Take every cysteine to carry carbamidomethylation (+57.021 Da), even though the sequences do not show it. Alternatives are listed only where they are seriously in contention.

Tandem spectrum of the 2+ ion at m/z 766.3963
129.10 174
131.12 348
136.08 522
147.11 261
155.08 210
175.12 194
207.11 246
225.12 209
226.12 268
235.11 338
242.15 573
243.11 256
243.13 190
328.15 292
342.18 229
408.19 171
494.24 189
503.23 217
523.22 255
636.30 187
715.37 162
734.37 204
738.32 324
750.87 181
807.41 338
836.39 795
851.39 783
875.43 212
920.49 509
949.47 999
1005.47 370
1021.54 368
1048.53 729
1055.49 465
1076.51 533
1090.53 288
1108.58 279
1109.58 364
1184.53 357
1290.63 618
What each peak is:
| m/z | ion |
|---|---|
| 147.11 | y_1 +K |
| 408.19 | y_3 +TC |
| 523.22 | y_4 +D |
| 636.30 | y_5 +L |
| 836.39 | y_7 +AE |
| 949.47 | y_8 +L |
| 1048.53 | y_9 +V |
| 1290.63 | y_11 +NQ |
| 242.15 | b_2 +LQ |
| 129.10 | y_1-H2O |
| 225.12 | b_2-NH3 |
| 342.18 | int(NQV) |
Best candidate: LQNQVLAELDTCK
How sure: firm
Lower-ranked matches: -
Mass error: +4.5 ppm
Backbone bonds with an ion: 8 of 12
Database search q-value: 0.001
From protein: EMILIN-2 (Emilin2, F1LXD8)
Protein's organism: Rattus norvegicus
Residues the ladder does not order: L1-Q2, N3-Q4, A7-E8, T11-C12

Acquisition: Organism of origin: Rattus norvegicus. The sample: material: decellularized polycaprolactone fiber reinforced biotube. The protein sample was treated with trypsin for digestion. Spectra were acquired by HCD fragmentation; the instrument was Orbitrap Fusion.